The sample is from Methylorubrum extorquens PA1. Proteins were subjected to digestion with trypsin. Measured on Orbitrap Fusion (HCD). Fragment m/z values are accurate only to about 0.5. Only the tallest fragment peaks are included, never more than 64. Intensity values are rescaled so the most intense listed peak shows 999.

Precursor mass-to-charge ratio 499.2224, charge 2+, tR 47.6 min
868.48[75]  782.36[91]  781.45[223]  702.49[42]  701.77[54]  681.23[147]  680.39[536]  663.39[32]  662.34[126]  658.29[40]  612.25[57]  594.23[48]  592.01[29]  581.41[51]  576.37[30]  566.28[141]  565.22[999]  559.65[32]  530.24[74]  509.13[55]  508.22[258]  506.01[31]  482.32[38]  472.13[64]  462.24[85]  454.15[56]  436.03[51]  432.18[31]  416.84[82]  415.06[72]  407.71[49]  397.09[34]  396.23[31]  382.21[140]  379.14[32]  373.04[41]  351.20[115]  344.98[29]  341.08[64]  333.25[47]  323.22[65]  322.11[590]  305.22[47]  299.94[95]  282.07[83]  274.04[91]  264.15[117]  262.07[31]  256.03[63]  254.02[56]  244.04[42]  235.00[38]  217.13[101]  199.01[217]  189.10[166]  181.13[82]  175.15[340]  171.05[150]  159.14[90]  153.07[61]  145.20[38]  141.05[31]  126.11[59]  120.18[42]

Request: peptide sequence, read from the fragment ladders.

The precursor at m/z 499.2224, charge 2+, has a neutral mass of 996.430 Da.

From the C-terminus, the y series, with water plus one proton (19.018) as its origin:
y1 175.15: +156.13 = R
y2 322.11: +146.96 = F
y3 508.22: +186.11 = W
y4 565.22: +57.00 = G
y5 680.39: +115.17 = D
y6 781.45: +101.06 = T
y7 868.48: +87.03 = S
What is left from the last y ion to MH+: 128.96 = E

The matched peptide is ESTDGWFR, calculated mass 996.430 Da.

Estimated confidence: near certain, 99%
What each peak is: y(4)+ 565.22, y(2)+ 322.11, y(5)+ 680.39, y(1)+ 175.15, y(3)+ 508.22, y(6)+ 781.45, b(2)-H2O+ 199.01, a(2)+ 189.10, y(5)+ iso1 681.23, y(4)+ iso1 566.28, y(6)-H2O++ 382.21, y(5)-H2O+ 662.34, b(2)+ 217.13, y(6)+ iso1 782.36, immonium W 159.14, a(5)+ 462.24, y(7)+ 868.48, b(5)-H2O+ 472.13, y(3)+ iso1 509.13, y(2)-NH3+ 305.22, immonium F 120.18, b(6)-H2O+ 658.29